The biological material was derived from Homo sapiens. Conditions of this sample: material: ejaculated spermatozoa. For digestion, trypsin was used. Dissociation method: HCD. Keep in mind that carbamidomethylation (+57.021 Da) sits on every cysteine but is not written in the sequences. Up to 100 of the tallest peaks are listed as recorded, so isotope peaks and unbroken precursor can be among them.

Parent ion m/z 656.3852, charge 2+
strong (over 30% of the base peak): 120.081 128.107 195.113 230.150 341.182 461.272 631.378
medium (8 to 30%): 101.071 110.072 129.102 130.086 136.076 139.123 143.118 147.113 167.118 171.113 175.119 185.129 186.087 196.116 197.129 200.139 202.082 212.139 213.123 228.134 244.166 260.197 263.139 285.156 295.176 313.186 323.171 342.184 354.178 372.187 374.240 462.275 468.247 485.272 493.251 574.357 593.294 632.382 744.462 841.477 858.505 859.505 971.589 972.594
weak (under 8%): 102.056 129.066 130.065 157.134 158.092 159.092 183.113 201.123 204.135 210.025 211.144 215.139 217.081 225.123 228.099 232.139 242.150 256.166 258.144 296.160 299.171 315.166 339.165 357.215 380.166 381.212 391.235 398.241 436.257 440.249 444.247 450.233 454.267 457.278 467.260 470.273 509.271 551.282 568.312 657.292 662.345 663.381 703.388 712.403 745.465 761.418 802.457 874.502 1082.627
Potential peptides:
  (+42.01)-LGQLNIGISNIK [99%]
PTMs: acetylation on the N-terminus | Formula: C58H102N16O18 | Intensity explained: 68% | Bonds covered: 10 of 11 | Measured neutral mass: 1310.756 Da
Ions assigned: Imm-Q 101.071, a1 128.107, y1-H2O 129.102, y1-NH3 130.086, internal IG-CO 143.118, y1 147.113, internal GQ-CO 158.092, internal IG 171.113, internal IS-H2O 183.113, a2 185.129, internal GQ 186.087, b2-H2O 195.113, b2-H2O iso1 196.116, internal LN-CO 200.139, internal IS 201.123, internal SN 202.082, b2 213.123, internal LN 228.134, internal QL 242.150, internal GIS 258.144, y2 260.197, internal NIG 285.156, internal GQL 299.171, a3 313.186, internal ISN 315.166, b3-H2O 323.171, b3 341.182, b3 iso1 342.184, y3-NH3 357.215, internal GISN 372.187, y3 374.240, internal LNIG 398.241, b4-H2O 436.257, y4-NH3 444.247, b4 454.267, y4 461.272, y4 iso1 462.275, b5-NH3 551.282, b5 568.312, y5 574.357, y6 631.378, y6 iso1 632.382, b6-H2O 663.381, y7 744.462, y7 iso1 745.465, y8-NH3 841.477, y8 858.505, y8 iso1 859.505, y9 971.589, y9 iso1 972.594, y10-NH3 1082.627